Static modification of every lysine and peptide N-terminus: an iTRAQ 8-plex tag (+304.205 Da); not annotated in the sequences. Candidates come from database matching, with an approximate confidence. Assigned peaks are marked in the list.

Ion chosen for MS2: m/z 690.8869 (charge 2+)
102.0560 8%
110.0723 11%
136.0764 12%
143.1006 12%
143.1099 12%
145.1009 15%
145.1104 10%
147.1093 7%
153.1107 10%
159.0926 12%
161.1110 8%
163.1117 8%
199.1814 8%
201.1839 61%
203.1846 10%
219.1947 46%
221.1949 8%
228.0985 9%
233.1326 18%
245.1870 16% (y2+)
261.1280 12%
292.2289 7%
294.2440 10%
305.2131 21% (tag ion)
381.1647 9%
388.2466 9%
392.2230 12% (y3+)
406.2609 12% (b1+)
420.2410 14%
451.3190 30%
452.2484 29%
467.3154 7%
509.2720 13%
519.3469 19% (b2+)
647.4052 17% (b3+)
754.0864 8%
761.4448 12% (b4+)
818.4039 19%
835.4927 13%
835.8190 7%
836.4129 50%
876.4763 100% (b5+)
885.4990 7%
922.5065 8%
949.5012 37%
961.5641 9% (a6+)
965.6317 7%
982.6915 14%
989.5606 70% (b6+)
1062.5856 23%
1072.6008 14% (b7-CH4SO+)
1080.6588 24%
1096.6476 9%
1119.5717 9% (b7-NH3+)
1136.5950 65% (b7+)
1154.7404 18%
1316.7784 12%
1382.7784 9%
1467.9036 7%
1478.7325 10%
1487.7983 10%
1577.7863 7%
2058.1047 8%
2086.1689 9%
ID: TIQNDIM[+15.9949]LL
Estimated confidence: 99%
Other contenders: none
PTMs: oxidation on M7
Formula: C53[13C]7H105N14[15N]O19S
Calculated mass: 1379.7637 Da
Matched intensity: 34%
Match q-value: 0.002
Protein: Cathepsin G (CTSG, P08311)
Residues: 104-112
Species: Homo sapiens
Cleavage: one end was not made by the enzyme
Residues whose order the peaks leave open: none

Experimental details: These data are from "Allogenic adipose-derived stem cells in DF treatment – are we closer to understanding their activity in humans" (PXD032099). Organism: Homo sapiens. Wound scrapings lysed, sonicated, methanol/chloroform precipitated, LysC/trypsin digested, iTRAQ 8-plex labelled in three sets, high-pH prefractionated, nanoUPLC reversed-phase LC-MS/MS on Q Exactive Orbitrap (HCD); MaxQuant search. Experimental condition: material: wound scraping; clinical group: neuropathic diabetic foot ulcer. The digestion used trypsin. Tandem mass spectra were obtained on Q Exactive. These are deconvoluted peaks, so an ion of higher charge, the precursor included, can appear at its 1+ m/z.